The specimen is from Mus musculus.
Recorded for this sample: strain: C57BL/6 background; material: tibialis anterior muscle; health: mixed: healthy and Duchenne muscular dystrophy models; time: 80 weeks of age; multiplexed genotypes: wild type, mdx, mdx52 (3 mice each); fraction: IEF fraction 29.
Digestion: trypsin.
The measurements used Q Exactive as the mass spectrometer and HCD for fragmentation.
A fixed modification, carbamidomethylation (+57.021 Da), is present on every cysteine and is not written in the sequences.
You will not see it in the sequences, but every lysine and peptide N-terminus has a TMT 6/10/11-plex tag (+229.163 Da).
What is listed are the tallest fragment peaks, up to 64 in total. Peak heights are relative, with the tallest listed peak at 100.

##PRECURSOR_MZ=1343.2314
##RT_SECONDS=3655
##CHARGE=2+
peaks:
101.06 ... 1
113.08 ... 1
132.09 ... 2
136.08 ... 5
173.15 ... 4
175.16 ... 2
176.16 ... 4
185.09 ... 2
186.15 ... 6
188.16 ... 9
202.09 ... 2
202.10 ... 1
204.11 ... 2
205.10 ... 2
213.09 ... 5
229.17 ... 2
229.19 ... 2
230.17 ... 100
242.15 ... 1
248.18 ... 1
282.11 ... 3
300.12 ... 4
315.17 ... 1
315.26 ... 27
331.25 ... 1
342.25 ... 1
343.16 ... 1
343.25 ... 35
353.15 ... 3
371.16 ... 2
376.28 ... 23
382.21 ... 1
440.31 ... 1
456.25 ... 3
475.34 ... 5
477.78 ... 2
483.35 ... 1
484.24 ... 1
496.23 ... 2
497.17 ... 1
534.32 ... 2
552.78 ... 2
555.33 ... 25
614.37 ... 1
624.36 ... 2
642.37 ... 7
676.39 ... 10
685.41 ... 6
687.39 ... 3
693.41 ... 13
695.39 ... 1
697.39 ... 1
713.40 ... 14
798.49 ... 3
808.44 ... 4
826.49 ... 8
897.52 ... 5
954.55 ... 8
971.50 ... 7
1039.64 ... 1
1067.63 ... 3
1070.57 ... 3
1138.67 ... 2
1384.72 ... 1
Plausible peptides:
#1 LPDSALAGLAYSNLVYDW(+31.99)VK | 90%
Mods: dioxidation on W18
Chemical formula: C119[13C]8H195N25[15N]2O36
Mass error: +0.6 ppm
Bonds covered: 17 of 19
Species: Mus musculus
Measured neutral mass: 2684.448 Da
Explained peaks:
136.08 → immonium Y
185.09 → int. PD-CO
213.09 → int. PD
230.17 → tag ion
242.15 → int. LAG
282.11 → int. PDS-H2O
300.12 → int. PDS
315.17 → int. SNL
315.26 → a1
343.25 → b1
371.16 → int. PDSA
376.28 → y1
440.31 → b2
475.34 → y2
484.24 → int. PDSAL
497.17 → int. YDW(+31.99)
555.33 → b3
614.37 → a4
624.36 → b4-H2O
642.37 → b4
676.39 → y3-NH3
685.41 → a5
693.41 → y3
695.39 → b5-H2O
713.40 → b5
798.49 → a6
808.44 → y4
826.49 → b6
897.52 → b7
954.55 → b8
971.50 → y5
1039.64 → a9
1067.63 → b9
1070.57 → y6
1138.67 → b10
1384.72 → y9